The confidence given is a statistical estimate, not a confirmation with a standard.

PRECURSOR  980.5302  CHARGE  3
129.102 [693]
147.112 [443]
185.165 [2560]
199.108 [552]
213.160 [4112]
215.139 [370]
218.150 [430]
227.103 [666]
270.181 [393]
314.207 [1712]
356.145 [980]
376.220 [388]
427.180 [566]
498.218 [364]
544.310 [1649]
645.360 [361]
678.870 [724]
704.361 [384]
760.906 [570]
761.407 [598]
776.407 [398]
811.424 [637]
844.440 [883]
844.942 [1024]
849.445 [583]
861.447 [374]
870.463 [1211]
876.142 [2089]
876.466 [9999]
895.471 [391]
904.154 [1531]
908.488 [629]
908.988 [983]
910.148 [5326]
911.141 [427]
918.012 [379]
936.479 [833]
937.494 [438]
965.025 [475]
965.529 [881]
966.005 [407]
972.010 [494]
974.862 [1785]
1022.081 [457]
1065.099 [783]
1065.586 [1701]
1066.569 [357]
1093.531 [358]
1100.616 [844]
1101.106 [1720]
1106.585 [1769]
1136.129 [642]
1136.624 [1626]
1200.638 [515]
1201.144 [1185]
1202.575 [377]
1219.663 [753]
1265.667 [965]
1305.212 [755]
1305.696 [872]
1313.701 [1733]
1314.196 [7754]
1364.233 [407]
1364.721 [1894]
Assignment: VLTPEEAASLIKHGHHIGLSGFTPAGTAK
Probability correct: 99%
Backbone bonds with an ion: 19 of 28
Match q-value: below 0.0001
Protein match: Succinate CoA transferase (Amuc_0206, B2UMA1)
Residues: 5-33
Taxon: Akkermansia muciniphila
Precursor neutral mass: 2938.569 Da
Ion assignments:
* 129.102 = y1-H2O
* 147.112 = y1
* 185.165 = a2
* 213.160 = b2
* 218.150 = y2
* 314.207 = b3
* 356.145 = int(PEE)
* 376.220 = y4
* 427.180 = int(PEEA)
* 498.218 = int(PEEAA)
* 544.310 = y6
* 645.360 = y7
* 678.870 = y14++
* 811.424 = b8
* 844.440 = y17++
* 844.942 = y17++ 13C
* 849.445 = y9
* 908.488 = y18++
* 908.988 = b17-NH3++
* 936.479 = y10
* 937.494 = b18-NH3++
* 965.025 = y19++
* 965.529 = y19++ 13C
* 974.862 = precursor-NH3+++
* 1065.099 = y21++
* 1065.586 = b21-H2O++
* 1100.616 = y22++
* 1106.585 = y12
* 1136.129 = y23++
* 1136.624 = y23++ 13C
* 1200.638 = y24++
* 1201.144 = y24++ 13C
* 1219.663 = y13
* 1313.701 = y26++
* 1364.233 = y27++

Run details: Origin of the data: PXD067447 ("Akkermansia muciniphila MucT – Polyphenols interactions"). The sample originates from Akkermansia muciniphila ATCC BAA-835. Conditions of this sample: strain: MucT (ATCC BAA-835); material: cells; medium: basal medium; treatment: vehicle control; time: 21 h. The proteins had been digested by trypsin. MS2 spectra: HCD, acquired on Orbitrap Exploris 480.